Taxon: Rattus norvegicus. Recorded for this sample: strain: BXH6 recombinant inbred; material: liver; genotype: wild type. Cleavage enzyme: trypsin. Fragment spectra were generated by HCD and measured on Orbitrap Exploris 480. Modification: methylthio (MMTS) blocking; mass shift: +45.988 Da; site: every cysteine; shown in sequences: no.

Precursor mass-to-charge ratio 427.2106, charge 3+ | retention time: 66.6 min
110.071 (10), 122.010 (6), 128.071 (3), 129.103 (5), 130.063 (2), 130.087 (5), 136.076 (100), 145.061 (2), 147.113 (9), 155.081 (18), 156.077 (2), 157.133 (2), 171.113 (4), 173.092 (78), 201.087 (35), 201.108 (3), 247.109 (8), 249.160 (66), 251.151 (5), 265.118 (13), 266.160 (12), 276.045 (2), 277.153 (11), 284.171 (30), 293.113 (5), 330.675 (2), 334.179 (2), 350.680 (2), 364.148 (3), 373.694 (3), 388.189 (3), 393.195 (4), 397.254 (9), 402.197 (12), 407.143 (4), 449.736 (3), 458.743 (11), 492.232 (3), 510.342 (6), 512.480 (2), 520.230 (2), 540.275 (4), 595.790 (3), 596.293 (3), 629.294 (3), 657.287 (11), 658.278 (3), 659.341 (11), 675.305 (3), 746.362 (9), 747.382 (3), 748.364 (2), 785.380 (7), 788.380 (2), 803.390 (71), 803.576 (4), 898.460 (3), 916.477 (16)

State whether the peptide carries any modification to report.
No reportable modification.

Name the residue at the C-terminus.
That is lysine (K).

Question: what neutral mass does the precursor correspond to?
1278.610 Da = 3 × (m/z − 1.00728).

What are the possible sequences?
AEYLGSCLLHK
Match probability: 99%

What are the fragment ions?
[(110.071, "imm H"), (129.103, "y1-H2O"), (130.087, "y1-NH3"), (136.076, "imm Y"), (145.061, "int(GS)"), (147.113, "y1"), (171.113, "int(LG)"), (173.092, "a2"), (201.087, "b2"), (249.160, "int(YL-CO)"), (251.151, "int(LH)"), (265.118, "int(EY-CO)"), (266.160, "y2-H2O"), (277.153, "int(YL)"), (284.171, "y2"), (293.113, "int(EY)"), (334.179, "int(YLG)"), (364.148, "b3"), (373.694, "y6++"), (393.195, "y7-H2O++"), (397.254, "y3"), (402.197, "y7++"), (407.143, "int(LGSC)"), (449.736, "y8-H2O++"), (458.743, "y8++"), (510.342, "y4"), (540.275, "y9++"), (595.790, "y10-H2O++"), (596.293, "y10-H2O++ isotope"), (659.341, "y5"), (746.362, "y6"), (785.380, "y7-H2O"), (803.390, "y7"), (898.460, "y8-H2O"), (916.477, "y8")]

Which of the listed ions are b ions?
b2 and b3.

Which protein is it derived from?
Long-chain-fatty-acid--CoA ligase 5 (Acsl5, O88813), residues 115 to 125.

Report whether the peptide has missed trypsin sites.
No, none.